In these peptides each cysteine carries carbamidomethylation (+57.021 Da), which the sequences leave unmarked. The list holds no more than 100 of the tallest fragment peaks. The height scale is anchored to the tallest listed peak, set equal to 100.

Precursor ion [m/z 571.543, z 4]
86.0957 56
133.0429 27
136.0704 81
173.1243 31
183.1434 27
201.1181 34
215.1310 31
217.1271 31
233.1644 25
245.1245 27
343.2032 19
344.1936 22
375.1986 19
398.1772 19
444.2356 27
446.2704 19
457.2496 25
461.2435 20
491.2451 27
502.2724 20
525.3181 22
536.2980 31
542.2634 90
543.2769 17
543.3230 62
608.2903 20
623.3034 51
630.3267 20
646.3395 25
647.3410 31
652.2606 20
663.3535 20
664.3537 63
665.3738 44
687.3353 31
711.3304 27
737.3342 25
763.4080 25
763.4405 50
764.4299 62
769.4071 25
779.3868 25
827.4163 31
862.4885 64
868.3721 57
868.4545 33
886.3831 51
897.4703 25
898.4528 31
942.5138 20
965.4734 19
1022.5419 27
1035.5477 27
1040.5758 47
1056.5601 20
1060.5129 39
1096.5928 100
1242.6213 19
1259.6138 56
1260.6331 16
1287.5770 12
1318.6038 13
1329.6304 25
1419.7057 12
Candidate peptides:
1. FPLDYYSIPFPTPTTPLTGR [0.90]
Mods: none | Share of listed intensity explained: 17% | Protein: Ubiquitin-associated protein 2-like (UBAP2L, Q14157) | Protein's organism: Homo sapiens | Neutral mass: 2282.143 Da | Residues the ladder does not order: F1-P2, L3-S7, I8-F10, P11-T15, L17-R20
Interpreted peaks:
immonium L/I 86.0957
b2 245.1245
y4 446.2704
y5-H2O 525.3181
y5 543.3230
b7-H2O 868.3721
b7 886.3831
y16-NH3^2+ 897.4703
y10 1040.5758

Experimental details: The origin of the sample is Homo sapiens. Recorded for this sample: material: induced pluripotent stem cells; strain: 32R1-P32. The protease here was trypsin. Acquisition was done on TripleTOF 5600.